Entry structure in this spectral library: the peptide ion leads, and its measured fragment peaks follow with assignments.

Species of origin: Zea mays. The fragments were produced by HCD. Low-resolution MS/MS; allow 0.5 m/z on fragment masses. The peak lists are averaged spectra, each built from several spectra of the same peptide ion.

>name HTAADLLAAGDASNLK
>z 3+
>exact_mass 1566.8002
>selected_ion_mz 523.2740
M/Z        rel. int.  assignment
--------------------------------
609.4      100.0      b6
704.5      70.0       y7
217.1      43.6
572.5      43.6
775.5      36.4       y8
496.3      33.4       b5
722.5      31.3       b7
610.4      31.2       b6 isotope
473.4      31.1
758.6      30.2
829.6      29.9
653.4      29.8
846.5      27.0       y9
129.4      22.4
705.5      22.3       y7 isotope
532.4      21.9       y5
159.1      21.8
591.4      20.9       b6-H2O
171.1      19.4
357.3      18.7       y3-NH3
675.4      18.5
374.3      17.3       y3
573.4      16.4
478.3      15.3       b5-H2O
189.1      15.1
288.2      15.1
647.4      15.0       y6
776.5      14.7       y8 isotope
327.3      14.1
506.3      13.8
804.4      13.6
723.4      13.5       b7 isotope
361.8      13.4       b7^2+
258.2      13.3
581.4      12.0       a6
759.5      11.6
847.5      11.1       y9 isotope
461.3      10.8       y4
625.4      10.7
474.3      10.7
793.6      10.5       b8
429.3      10.4
528.4      10.4
428.2      10.4
228.2      10.0
246.2      9.5
312.2      9.4
497.3      9.3        b5 isotope
830.6      9.3
175.2      9.0
766.5      8.8
239.1      8.8        b2
147.1      8.7        y1
356.3      8.6        y3-H2O
730.6      8.0
187.1      8.0
574.5      7.9
592.4      7.8        b6-H2O isotope
895.5      7.7
456.3      7.7
270.1      7.3
143.2      6.9
738.5      6.8
260.2      6.6        y2
END
Match confidence: 99%

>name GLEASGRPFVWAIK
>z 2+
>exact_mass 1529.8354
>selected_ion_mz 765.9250
M/Z        rel. int.  assignment
--------------------------------
779.4      100.0
1271.7     86.2       b12
169.2      63.8
1014.6     62.3       b10
197.2      61.8
147.2      60.0       y1
159.1      54.4       immonium W
1107.5     50.0
1272.7     47.3       b12 isotope
994.5      46.2
129.5      45.5
130.2      42.0       y1-NH3
199.2      41.8
780.4      41.0
1243.8     35.7
260.2      35.5       y2
143.1      32.8       a2
1356.9     32.2
636.5      31.8       b12^2+
652.6      29.6
1384.8     28.8       b13
310.2      27.1
1108.6     26.9
1200.7     26.5       b11
171.2      24.5       b2
986.6      24.1       a10
995.5      23.1
1303.7     22.9
1304.7     22.7
185.2      22.6
1244.7     22.1
1015.7     21.7       b10 isotope
331.3      21.4       y3
517.4      21.0       y4
890.5      20.1
671.4      19.2       b7
1172.7     18.3       a11
1142.7     18.0
1357.8     17.3
616.5      17.2       y5
600.7      17.1
567.3      17.0
175.1      16.8
1385.9     16.8       b13 isotope
300.2      16.3       b3
507.6      15.5
915.6      14.4       b9
601.4      14.1
1201.7     14.1       b11 isotope
227.2      13.8
525.3      13.5
1160.7     13.5       y10
860.7      13.2       y7
1231.7     13.2       y11
258.2      13.0
761.4      12.8
680.8      12.6
452.3      12.5
136.0      12.4
901.6      12.3
157.2      11.9
492.4      11.6
187.1      11.5
1360.8     11.5       y12
END
Match confidence: 99%

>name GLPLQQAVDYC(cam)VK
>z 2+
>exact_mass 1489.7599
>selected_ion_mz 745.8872
M/Z        rel. int.  assignment
--------------------------------
183.2      100.0
661.2      78.1       y11^2+
569.3      71.7       y4
854.5      60.5       y7
684.4      60.1       y5
888.8      59.2
211.2      58.3
339.2      57.1
546.7      49.1
1093.6     48.7
136.0      48.1       immonium Y
982.5      47.4       y8
965.5      46.4
129.4      44.5
783.5      44.4       y6
855.5      43.3
1110.6     42.4       y9
406.3      42.2       y3
147.1      39.2       y1
538.4      37.4
547.4      35.1
685.4      34.7       y5 isotope
1094.6     33.5
143.1      33.3       a2
983.5      29.0       y8 isotope
311.2      28.6
570.4      28.0       y4 isotope
784.5      27.6       y6 isotope
240.1      25.8       a3
239.1      25.5
662.0      25.4
1111.6     25.0       y9 isotope
652.5      24.7
905.6      24.4       b9-NH3
246.2      24.0       y2
637.4      23.9       b6
966.5      22.8
268.2      22.5       b3
467.3      22.5
175.2      22.5
549.3      21.7
340.2      19.8
159.1      19.7
130.2      19.2
889.6      19.2
171.2      18.8       b2
1223.7     18.3       y10
439.3      18.3
228.3      17.7       y2-H2O
818.5      17.0
185.2      16.9
410.3      16.7
396.3      16.6
257.2      16.1
1018.8     16.0
1025.3     16.0
993.6      15.9
703.6      15.7
1224.7     15.1       y10 isotope
215.2      15.0
638.4      14.6
258.2      14.5
620.5      14.4       b6-NH3
613.3      14.2
END
Match confidence: 99%